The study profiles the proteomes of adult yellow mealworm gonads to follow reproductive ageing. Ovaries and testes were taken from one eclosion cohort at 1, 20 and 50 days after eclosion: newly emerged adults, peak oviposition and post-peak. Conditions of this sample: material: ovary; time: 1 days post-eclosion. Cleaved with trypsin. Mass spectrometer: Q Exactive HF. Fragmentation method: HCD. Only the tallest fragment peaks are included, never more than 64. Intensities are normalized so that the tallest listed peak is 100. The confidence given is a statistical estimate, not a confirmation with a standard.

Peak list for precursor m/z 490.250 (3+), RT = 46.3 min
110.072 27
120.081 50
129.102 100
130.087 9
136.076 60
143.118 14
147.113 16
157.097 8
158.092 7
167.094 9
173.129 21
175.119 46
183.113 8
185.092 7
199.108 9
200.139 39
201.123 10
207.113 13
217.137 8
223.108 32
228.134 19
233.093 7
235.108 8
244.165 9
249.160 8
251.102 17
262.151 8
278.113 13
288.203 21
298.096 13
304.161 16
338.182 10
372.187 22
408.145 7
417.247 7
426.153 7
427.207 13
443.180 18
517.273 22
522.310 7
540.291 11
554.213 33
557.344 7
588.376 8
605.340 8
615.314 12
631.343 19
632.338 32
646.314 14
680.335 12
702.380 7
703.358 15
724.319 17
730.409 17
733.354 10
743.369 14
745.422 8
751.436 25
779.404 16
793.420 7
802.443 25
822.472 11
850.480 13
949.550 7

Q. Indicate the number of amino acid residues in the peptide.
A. 12 residues long.

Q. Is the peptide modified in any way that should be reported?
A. Yes, the peptide bears carbamidomethylation on C2.

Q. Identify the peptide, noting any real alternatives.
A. HC(cam)QQLGLNTELR
Certainty: confident, 99%
Competing matches: nothing close

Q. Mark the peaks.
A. 110.072 immonium H, 158.092 y1-NH3, 175.119 y1, 288.203 y2, 298.096 b2, 408.145 b3-H2O, 417.247 y3, 426.153 b3, 554.213 b4, 615.314 y5-NH3, 632.338 y5, 724.319 b6, 745.422 y6, 802.443 y7

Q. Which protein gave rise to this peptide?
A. PurE domain-containing protein (GEV33_012270, A0A8J6L964), residues 385 to 396; the same sequence is also encoded elsewhere (other genes: 1).

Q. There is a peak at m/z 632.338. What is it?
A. m/z 632.338 corresponds to y5, i.e. the last 5 residues (NTELR), charge 1+.

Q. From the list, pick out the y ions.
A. y1, y2, y3, y5, y6 and y7.

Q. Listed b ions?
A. b2, b3, b4 and b6.